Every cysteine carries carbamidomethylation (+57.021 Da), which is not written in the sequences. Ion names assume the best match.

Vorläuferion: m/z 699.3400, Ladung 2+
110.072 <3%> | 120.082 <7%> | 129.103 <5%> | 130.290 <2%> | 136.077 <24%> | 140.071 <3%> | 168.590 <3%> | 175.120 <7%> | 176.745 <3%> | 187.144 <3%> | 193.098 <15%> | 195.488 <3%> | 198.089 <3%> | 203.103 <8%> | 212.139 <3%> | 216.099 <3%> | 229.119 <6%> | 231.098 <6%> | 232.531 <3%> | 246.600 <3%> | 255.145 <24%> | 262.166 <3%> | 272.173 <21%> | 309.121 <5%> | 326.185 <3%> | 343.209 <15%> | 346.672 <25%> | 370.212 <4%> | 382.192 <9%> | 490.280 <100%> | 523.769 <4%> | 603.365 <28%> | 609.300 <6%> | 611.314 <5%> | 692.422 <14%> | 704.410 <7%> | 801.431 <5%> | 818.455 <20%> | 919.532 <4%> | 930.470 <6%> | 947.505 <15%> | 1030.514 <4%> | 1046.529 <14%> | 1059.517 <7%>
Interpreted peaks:
Imm-F: 120.08
Imm-Y: 136.08
y(1)+: 175.12
a(2)+: 193.10
int. NT-H2O: 198.09
int. TE-CO: 203.10
int. NT: 216.10
int. TE: 231.10
y(2)-NH3+: 255.15
y(2)+: 272.17
y(3)-NH3+: 326.19
y(3)+: 343.21
y(4)+: 490.28
y(5)+: 603.37
y(6)+: 704.41
y(7)-NH3+: 801.43
y(7)+: 818.46
y(8)-NH3+: 930.47
y(8)+: 947.51
y(9)-NH3+: 1059.52
Best hit: GYTEENTIFAPR (99%)
Modifications: none; Molecular formula: C62H92N16O21; Monoisotopic mass: 1396.6623 Da; Residues whose order the peaks leave open: G1-E4

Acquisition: Source organism: Homo sapiens. The peptide ions were fragmented by HCD.